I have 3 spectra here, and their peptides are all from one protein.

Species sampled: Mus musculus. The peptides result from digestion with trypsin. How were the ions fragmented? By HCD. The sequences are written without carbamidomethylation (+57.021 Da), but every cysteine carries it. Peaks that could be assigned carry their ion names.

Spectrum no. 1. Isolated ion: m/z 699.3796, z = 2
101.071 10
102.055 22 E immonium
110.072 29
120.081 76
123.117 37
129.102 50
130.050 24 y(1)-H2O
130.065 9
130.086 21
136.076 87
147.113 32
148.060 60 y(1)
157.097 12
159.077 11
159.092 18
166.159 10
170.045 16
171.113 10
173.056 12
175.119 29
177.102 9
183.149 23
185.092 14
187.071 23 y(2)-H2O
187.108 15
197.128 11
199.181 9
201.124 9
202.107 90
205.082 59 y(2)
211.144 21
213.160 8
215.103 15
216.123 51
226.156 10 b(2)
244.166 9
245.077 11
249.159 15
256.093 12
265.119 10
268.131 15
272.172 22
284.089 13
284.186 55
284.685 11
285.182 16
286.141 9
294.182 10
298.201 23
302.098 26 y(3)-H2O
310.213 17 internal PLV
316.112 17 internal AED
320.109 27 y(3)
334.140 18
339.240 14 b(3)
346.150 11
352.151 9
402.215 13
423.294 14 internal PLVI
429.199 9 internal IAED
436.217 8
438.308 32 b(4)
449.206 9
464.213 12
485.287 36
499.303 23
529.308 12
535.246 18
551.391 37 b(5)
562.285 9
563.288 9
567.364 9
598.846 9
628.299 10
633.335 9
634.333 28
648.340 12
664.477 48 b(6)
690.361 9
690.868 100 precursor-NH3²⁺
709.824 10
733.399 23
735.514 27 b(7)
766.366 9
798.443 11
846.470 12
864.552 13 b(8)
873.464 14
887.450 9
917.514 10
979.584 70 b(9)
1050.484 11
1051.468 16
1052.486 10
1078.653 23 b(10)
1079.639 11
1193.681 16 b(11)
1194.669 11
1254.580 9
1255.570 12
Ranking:
- KPLVIIAEDVDGE	near certain

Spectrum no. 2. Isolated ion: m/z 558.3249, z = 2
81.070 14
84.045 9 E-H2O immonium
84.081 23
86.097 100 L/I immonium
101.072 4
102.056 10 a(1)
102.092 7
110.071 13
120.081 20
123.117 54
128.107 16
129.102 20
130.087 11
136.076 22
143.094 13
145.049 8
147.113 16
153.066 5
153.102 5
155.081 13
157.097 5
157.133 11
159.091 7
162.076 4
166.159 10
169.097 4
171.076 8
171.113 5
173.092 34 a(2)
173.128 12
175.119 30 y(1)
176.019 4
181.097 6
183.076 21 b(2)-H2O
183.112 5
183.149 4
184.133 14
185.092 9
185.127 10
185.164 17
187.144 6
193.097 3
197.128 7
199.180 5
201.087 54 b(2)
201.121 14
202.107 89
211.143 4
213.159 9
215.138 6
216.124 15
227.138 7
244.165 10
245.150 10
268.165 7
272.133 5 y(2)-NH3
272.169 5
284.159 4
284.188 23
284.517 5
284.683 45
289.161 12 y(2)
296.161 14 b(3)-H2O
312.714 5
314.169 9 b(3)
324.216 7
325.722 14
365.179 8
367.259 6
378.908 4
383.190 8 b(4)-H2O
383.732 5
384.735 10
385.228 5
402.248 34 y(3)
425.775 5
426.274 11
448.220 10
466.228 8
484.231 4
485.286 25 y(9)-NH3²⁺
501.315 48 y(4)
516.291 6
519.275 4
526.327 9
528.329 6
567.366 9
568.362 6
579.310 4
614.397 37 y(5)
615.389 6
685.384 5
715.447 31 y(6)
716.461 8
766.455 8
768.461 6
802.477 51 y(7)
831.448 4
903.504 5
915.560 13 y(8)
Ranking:
- EALSTLVLNR	near certain

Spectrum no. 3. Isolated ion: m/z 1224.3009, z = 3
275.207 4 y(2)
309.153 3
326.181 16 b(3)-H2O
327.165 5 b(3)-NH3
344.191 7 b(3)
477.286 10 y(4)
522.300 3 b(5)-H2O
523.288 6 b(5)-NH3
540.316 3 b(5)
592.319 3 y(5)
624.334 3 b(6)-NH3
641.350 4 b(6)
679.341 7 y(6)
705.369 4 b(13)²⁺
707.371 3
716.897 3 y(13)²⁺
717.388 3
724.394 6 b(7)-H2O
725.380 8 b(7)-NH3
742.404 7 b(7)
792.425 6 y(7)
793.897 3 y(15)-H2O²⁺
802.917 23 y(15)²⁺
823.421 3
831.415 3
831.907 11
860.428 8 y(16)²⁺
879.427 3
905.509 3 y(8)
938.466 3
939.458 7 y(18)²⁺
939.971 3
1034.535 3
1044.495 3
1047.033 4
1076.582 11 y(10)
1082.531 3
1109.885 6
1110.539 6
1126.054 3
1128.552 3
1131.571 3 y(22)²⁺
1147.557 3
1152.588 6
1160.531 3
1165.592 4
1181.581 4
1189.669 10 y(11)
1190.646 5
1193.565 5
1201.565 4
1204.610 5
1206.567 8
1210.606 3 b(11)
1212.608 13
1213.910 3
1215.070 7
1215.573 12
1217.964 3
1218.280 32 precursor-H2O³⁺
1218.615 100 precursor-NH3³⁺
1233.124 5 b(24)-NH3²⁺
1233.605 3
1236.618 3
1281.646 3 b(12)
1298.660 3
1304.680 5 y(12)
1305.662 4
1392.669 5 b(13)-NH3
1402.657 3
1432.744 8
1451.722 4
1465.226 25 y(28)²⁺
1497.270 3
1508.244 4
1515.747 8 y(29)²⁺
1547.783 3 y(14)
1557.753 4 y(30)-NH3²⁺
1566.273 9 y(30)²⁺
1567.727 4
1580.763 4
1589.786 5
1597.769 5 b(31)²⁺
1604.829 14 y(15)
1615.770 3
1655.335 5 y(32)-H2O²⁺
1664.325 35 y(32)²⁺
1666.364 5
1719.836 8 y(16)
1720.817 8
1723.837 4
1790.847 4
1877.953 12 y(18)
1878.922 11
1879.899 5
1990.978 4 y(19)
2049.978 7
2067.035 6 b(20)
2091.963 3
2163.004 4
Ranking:
- QSKPVTTPEEIAQVATISAN(deam)GDKDIGNIISDAMKK	near certain

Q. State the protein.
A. 60 kDa heat shock protein, mitochondrial (Hspd1, P63038).

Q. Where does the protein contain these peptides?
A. QSKPVTTPEEIAQVATISANGDKDIGNIISDAMKK (158-192), KPLVIIAEDVDGE (269-281), EALSTLVLNR (281-290).

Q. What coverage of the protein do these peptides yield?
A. 57 of its 573 residues (10%).